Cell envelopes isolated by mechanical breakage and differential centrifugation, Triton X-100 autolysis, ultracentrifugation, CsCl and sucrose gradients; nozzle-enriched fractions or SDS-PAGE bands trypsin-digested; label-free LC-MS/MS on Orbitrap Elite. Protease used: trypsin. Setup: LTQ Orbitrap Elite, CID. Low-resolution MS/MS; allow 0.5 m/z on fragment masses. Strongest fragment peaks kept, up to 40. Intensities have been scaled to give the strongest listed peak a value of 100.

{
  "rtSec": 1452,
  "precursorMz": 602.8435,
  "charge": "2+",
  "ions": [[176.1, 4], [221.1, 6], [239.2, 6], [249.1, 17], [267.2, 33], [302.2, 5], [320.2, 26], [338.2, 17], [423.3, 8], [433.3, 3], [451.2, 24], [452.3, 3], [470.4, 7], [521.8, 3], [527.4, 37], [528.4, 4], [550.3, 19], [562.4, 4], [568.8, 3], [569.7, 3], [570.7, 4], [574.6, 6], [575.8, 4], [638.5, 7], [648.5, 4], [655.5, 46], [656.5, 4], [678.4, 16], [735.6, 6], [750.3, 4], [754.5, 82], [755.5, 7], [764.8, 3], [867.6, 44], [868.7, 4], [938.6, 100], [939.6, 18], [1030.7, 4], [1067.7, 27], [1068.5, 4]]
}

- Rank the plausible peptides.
  1. HEAIVQGPVVR (high)

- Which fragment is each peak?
  239.2 (a2), 249.1 (b2-H2O), 267.2 (b2), 320.2 (b3-H2O), 338.2 (b3), 423.3 (a4), 433.3 (b4-H2O), 451.2 (b4), 470.4 (y4), 527.4 (y5), 528.4 (y5 M+1), 550.3 (b5), 638.5 (y6-NH3), 655.5 (y6), 656.5 (y6 M+1), 678.4 (b6), 754.5 (y7), 755.5 (y7 M+1), 867.6 (y8), 868.7 (y8 M+1), 938.6 (y9), 939.6 (y9 M+1), 1030.7 (b10), 1067.7 (y10), 1068.5 (y10 M+1)

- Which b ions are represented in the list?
  b2, b3, b4, b5, b6 and b10.

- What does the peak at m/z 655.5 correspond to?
  It is y6 at m/z 655.5: the last 6 residues (QGPVVR), charge 1+.

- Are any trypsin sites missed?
  Count: 0.